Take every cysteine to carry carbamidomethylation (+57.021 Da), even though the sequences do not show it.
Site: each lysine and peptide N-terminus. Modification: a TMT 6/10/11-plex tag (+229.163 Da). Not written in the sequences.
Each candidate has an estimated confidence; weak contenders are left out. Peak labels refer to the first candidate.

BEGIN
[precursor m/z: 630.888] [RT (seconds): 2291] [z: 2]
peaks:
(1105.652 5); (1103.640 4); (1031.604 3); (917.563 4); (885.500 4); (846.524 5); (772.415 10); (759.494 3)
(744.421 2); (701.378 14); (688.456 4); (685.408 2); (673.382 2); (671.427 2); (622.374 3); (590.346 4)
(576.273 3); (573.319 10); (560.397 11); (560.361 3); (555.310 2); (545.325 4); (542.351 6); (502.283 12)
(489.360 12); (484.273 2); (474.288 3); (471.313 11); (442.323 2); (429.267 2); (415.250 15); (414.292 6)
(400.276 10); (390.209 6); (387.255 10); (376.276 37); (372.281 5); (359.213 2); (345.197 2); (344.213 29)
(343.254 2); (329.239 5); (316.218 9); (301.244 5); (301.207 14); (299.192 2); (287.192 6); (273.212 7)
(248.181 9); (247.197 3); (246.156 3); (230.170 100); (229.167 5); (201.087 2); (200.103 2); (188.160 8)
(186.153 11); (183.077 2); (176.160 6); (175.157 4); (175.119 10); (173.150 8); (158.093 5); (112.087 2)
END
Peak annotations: 200.103 int AQ | 230.170 tag ion | 316.218 a1 | 344.213 b1 | 376.276 y1 | 387.255 a2 | 415.250 b2 | 474.288 a3 | 484.273 b3-H2O | 489.360 y2 | 502.283 b3 | 545.325 a4 | 555.310 b4-H2O | 560.397 y3 | 573.319 b4 | 622.374 parent-NH3++ | 671.427 y4-NH3 | 673.382 a5 | 688.456 y4 | 701.378 b5 | 744.421 a6 | 759.494 y5 | 772.415 b6 | 846.524 y6 | 885.500 b7 | 917.563 y7
First choice: NASAQALK 0.99
Modified residues: only the fixed ones
Monoisotopic mass: 1259.7603 Da
Backbone bonds with an ion: 7 of 7
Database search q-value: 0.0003
Observed mass: 1259.761 Da
Residues whose order the peaks leave open: none

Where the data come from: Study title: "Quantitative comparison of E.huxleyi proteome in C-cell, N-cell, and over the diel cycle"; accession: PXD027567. Biological source: Emiliania huxleyi. Quantitative TMT proteomics of whole-cell Emiliania huxleyi proteome over a 24 hour light/dark cycle, and comparing calcifying C-cells with non-calcifying N-cells. The design samples time points across the diel cycle. Peptides were produced with trypsin as the protease. Instrument used: Q Exactive HF. Fragmentation used: HCD.